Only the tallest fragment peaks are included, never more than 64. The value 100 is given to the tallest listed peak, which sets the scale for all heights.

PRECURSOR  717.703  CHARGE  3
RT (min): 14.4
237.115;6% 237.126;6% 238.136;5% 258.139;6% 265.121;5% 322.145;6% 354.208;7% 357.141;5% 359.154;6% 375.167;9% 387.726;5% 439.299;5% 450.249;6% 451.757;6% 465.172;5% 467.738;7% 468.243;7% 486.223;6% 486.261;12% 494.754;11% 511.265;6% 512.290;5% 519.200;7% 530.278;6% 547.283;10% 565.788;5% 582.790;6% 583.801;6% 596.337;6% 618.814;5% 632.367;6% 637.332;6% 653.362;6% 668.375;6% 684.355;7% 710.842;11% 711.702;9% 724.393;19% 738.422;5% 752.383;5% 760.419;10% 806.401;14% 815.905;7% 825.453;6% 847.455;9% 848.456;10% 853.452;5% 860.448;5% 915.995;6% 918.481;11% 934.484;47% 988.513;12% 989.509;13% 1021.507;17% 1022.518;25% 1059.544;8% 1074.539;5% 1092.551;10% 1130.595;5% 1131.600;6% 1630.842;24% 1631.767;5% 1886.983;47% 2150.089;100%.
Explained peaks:
mz,ion
632.37,y5
760.42,y6
847.46,y7
934.48,y8
467.74,y8(2+)
1021.51,y9
511.27,y9(2+)
1092.55,y10
710.84,y14(2+)
1630.84,y16
815.91,y16(2+)
1886.98,y19
265.12,b2
322.15,b3
860.45,b8
988.51,b10
494.75,b10(2+)
1059.54,b11
530.28,b11(2+)
1130.60,b12
565.79,b12(2+)
1074.54,y10-H2O
637.33,y13-H2O(2+)
375.17,b4-H2O
1631.77,b17-NH3
237.13,a2
711.70,prec-H2O(3+)
468.24,PIEGA internal
486.22,QEEV internal
989.51,b10 iso1
1131.60,b12 iso1
Putative IDs:
#1 TYGAKPIEGAAASSSQEEVKK (very high)
PTMs: none | Formula: C92H151N25O34 | Calculated mass: 2150.0855 Da

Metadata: Sample origin: Arabidopsis thaliana. Sample conditions: material: flower buds; treatment: pull-down with RFP-Trap; extract: formaldehyde cross-linked RFP-Trap immunoprecipitate. The digestion used trypsin. The instrument was timsTOF Pro 2.